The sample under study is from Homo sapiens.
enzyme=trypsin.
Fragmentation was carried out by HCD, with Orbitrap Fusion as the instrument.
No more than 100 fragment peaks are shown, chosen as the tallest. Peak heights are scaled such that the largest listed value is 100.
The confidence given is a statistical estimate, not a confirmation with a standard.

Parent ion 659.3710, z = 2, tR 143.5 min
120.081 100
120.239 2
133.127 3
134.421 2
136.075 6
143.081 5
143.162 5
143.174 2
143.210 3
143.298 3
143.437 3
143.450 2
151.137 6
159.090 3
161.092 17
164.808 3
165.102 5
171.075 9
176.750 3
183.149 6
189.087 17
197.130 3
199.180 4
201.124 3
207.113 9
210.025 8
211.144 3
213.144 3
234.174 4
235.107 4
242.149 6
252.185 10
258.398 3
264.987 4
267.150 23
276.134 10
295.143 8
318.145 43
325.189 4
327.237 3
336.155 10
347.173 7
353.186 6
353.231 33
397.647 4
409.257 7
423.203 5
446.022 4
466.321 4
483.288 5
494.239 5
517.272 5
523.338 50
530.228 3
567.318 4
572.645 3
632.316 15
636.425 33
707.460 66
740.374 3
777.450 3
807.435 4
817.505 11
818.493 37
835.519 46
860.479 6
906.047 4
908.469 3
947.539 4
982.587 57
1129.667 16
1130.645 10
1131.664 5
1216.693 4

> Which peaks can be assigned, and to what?
151.137 y1; 252.185 y2; 353.231 y3; 466.321 y4; 523.338 y5; 636.425 y6; 707.460 y7; 835.519 y8; 982.587 y9; 1129.667 y10; 1216.693 y11; 189.087 b2; 336.155 b3; 133.127 y1-H2O; 234.174 y2-H2O; 817.505 y8-H2O; 818.493 y8-NH3; 409.257 y8-H2O²⁺; 483.288 y9-NH3²⁺; 171.075 b2-H2O; 318.145 b3-H2O; 161.092 a2; 207.113 int SF-CO; 235.107 int SF; 242.149 int ALG; 267.150 int FF-CO; 276.134 int FQ; 295.143 int FF; 347.173 int FQA; 423.203 int FFQ; 494.239 int FFQA; 120.081 immonium F

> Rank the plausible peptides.
TSFFQALGITTK(+4.03) - almost certain